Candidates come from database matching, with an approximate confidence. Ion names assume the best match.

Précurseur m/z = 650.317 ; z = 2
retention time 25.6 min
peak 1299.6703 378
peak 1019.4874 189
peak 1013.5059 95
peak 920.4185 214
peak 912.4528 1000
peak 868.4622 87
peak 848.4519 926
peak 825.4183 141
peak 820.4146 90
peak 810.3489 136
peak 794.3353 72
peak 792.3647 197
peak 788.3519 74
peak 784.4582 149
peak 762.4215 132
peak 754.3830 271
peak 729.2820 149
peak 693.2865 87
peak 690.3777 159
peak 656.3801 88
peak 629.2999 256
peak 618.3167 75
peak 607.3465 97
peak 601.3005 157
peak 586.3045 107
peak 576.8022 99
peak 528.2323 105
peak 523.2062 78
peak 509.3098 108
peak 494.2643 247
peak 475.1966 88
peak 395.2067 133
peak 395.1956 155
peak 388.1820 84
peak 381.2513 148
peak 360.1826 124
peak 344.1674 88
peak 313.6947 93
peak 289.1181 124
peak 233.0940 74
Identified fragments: 912.4528 = y8; 848.4519 = y8-CH4SO; 754.3830 = y6; 494.2643 = y4; 395.1956 = y3; 825.4183 = y7; 607.3465 = y5; 693.2865 = b7; 388.1820 = b4; 618.3167 = parent-CH4SO++
Candidate: SSNVSAM[Oxidation]LVM[Oxidation]TK, probability 99%
Mods: oxidation on M7 and oxidation on M10
Formula: C52H94N14O20S2
Cleavages seen: 6 of 11
Precursor neutral mass: 1298.619 Da

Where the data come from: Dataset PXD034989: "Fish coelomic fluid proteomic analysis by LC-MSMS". Enzyme: trypsin. These spectra were measured on timsTOF Pro.